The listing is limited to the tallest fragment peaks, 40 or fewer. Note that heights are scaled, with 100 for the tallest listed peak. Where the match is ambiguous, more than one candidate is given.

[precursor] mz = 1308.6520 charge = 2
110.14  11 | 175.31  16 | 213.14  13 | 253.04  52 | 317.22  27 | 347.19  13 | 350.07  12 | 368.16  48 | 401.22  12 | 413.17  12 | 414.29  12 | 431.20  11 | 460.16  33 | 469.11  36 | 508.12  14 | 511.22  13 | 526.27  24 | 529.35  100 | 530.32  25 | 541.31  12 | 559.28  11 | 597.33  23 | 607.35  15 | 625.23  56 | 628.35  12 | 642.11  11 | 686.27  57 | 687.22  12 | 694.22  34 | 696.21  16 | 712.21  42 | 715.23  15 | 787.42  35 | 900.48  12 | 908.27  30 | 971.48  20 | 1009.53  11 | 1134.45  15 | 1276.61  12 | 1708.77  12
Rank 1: DHDTGVSPVFAGGIEYAITPEIATR
Confidence: very high
Modifications: none
Chemical formula: C116H178N30O39
Error: +1.0 ppm
Backbone bonds with an ion: 15 of 24
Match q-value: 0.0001
Order not shown by the fragments: D1-H2, P8-V9, F10-E15, P20-E21, A23-T24
Identified fragments: [(110.14, "imm(H)"), (175.31, "y(1)"), (253.04, "b(2)"), (347.19, "y(3)"), (350.07, "b(3)-H2O"), (368.16, "b(3)"), (460.16, "y(4)"), (469.11, "b(4)"), (508.12, "b(5)-H2O"), (526.27, "b(5)"), (597.33, "a(6)"), (607.35, "b(6)-H2O"), (625.23, "b(6)"), (686.27, "y(6)"), (687.22, "y(6) 13C"), (694.22, "b(7)-H2O"), (712.21, "b(7)"), (787.42, "y(7)"), (900.48, "y(8)"), (908.27, "b(9)"), (971.48, "y(9)"), (1134.45, "y(10)"), (1708.77, "y(16)")]

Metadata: Sample: Salmonella phage SPN3US. Sample conditions: material: cells; medium: M9CA medium with glucose. The digestion used trypsin. These spectra were measured on Orbitrap Fusion Lumos. The fragment scans are low resolution (about ±0.5 m/z).